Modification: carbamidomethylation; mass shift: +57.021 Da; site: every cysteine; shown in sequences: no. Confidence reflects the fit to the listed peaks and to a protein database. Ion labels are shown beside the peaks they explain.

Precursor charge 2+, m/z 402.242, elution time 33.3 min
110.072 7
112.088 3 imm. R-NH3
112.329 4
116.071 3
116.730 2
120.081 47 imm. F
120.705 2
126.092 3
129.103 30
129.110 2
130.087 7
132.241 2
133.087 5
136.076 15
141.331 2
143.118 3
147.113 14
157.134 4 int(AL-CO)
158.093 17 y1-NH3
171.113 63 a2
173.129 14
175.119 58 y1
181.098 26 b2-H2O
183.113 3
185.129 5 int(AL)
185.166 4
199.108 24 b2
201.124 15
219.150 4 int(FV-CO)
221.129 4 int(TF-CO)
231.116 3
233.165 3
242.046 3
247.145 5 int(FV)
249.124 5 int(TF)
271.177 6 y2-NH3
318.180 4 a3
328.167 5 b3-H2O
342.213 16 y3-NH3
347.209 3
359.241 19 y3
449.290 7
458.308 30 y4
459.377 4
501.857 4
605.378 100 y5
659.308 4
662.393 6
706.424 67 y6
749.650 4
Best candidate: PTFVALR (confident, 99%)
Elemental formula: C38H62N10O9
Intensity explained: 74%
Backbone bonds with an ion: 5 of 6
Precursor neutral mass: 802.469 Da

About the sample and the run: Organism: Homo sapiens. Proteolytic enzyme: trypsin. Fragmentation technique: HCD.